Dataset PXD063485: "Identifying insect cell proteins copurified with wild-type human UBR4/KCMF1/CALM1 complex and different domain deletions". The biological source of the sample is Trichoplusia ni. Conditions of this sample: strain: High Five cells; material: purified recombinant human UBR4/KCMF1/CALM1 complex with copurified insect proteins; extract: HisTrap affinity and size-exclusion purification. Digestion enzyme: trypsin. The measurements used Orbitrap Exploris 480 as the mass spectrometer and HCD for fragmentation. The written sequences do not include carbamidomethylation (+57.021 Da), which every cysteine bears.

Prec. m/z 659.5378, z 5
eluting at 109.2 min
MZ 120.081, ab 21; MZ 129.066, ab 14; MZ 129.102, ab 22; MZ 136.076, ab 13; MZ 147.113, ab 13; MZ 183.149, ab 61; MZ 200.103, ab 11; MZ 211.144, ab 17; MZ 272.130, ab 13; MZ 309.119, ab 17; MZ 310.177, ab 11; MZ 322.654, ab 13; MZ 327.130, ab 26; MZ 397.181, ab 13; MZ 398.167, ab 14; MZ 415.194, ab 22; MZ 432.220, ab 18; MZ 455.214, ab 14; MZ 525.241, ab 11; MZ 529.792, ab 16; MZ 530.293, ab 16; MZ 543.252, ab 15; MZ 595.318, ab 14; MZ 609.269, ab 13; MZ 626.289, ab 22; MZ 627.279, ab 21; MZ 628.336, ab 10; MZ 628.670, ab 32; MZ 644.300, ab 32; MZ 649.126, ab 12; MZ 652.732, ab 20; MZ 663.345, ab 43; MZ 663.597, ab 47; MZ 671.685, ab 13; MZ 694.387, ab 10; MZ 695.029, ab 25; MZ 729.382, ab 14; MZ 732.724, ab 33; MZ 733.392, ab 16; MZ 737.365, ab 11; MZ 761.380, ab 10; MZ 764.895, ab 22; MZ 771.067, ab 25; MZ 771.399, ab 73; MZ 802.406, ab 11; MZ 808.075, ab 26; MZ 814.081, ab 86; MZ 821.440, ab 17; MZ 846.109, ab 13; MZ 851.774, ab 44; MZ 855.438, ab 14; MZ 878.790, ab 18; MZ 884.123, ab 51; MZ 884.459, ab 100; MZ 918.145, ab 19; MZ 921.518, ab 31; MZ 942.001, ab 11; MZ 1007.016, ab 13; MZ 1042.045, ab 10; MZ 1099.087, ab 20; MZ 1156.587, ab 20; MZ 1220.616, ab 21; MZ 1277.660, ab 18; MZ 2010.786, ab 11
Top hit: QSQAQTPIEDLAELRSYFASHNLVREYK [99%]
Formula: C145H225N41O47
Calculated monoisotopic mass: 3292.6477 Da
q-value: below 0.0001
Protein: THO complex subunit 3 (LOC113494675, A0A7E5VKT1)
Residues: 34-61
Taxon: Trichoplusia ni
Residues the ladder does not order: Q1-A4, A12-E13, L14-S20, N22-L23, R25-E26
Fragment annotation:
884.46	y22^3+ isotope
814.08	y20^3+
183.15	internal PI-28
884.12	y22^3+
851.77	y21^3+
732.72	y18^3+
644.30	b6
921.52	y7
327.13	b3-17
771.07	y19^3+
695.03	y17^3+
129.10	y1-18
415.19	b4
626.29	b6-18
627.28	b6-17
120.08	imm F
1220.62	y20^2+
211.14	internal PI
530.29	y8^2+ isotope
529.79	y8^2+
543.25	b5
398.17	b4-17
595.32	y4
455.21	internal PIED
136.08	imm Y
147.11	y1
397.18	b4-18
525.24	b5-18
200.10	internal QA
310.18	y2
942.00	y15^2+
628.34	y15^3+
694.39	y5
1042.05	y17^2+